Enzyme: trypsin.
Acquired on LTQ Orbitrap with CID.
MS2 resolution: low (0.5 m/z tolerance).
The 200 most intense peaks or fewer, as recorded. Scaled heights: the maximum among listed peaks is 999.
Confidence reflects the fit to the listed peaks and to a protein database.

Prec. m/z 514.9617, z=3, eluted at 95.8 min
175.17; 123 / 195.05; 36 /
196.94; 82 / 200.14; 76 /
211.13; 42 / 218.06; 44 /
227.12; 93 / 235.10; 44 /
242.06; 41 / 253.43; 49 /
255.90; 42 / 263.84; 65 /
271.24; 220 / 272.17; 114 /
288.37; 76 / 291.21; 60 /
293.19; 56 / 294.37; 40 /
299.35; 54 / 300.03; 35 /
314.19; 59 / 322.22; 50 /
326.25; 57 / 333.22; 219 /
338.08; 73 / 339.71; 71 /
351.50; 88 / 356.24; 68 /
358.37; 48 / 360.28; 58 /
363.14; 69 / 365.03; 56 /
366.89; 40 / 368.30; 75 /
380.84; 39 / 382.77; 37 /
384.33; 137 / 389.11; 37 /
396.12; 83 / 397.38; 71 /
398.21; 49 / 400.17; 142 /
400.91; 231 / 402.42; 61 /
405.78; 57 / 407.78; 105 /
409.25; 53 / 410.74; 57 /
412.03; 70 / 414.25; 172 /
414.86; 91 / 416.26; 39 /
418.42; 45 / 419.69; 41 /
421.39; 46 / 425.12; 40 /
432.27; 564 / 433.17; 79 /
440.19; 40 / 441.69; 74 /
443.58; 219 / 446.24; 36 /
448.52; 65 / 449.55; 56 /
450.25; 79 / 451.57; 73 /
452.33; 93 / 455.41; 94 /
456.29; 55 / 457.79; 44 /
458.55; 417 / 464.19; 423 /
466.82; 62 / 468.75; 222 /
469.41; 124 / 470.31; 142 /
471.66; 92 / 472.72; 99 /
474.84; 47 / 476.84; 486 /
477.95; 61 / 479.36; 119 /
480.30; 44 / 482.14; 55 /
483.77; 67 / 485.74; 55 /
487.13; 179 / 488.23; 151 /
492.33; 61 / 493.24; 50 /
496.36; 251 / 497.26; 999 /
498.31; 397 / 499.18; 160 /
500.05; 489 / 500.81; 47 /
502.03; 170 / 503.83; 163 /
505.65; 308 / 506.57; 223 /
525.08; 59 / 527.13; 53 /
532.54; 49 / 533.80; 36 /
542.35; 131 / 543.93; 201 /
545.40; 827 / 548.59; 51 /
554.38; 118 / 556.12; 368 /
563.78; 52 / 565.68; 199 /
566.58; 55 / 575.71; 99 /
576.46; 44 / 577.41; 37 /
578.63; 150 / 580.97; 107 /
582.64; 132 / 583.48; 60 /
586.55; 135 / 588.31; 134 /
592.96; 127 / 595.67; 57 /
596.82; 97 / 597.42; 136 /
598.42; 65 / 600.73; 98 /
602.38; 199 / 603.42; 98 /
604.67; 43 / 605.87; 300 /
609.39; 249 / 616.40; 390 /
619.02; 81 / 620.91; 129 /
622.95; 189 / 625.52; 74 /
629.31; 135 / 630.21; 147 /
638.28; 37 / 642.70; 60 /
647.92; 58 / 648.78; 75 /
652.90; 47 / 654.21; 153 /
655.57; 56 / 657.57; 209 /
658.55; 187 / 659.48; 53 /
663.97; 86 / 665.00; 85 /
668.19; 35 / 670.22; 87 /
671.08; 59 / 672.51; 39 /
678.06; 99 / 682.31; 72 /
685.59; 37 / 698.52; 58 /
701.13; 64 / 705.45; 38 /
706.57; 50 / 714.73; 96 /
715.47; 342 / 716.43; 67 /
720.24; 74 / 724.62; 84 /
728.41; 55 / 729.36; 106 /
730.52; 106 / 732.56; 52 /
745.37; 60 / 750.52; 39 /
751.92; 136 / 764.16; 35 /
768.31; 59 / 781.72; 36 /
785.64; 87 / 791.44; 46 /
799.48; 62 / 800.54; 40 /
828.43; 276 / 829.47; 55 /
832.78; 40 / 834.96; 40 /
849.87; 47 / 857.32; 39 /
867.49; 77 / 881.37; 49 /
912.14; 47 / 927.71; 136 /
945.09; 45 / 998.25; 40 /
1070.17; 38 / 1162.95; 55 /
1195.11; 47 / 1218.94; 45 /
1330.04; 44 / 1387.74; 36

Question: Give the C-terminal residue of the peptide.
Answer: K (lysine).

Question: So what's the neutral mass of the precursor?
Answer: A neutral mass of 1541.863 Da follows from (m/z − 1.00728) × 3.

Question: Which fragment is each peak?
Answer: 333.22 [y3], 432.27 [y4], 545.40 [y5], 616.40 [y6], 715.47 [y7], 407.78 [y8++], 443.58 [y9++], 729.36 [b7], 828.43 [b8], 414.86 [b8++], 464.19 [b9++], 500.05 [b10++], 556.12 [b11++], 605.87 [b12++], 414.25 [y4-H2O], 455.41 [b9-H2O++], 433.17 [y4 M+1], 716.43 [y7 M+1], 829.47 [b8 M+1]

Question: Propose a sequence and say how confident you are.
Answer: AKTELDAVVALVDAK, 99%

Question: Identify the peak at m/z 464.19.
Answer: m/z 464.19: b9++, the first 9 residues (AKTELDAVV), charge 2+.

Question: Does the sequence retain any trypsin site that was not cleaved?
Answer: 1 in total, after K2.

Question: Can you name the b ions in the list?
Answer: b7, b8, b9, b10, b11 and b12.

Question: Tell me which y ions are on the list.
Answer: y3, y4, y5, y6, y7, y8 and y9.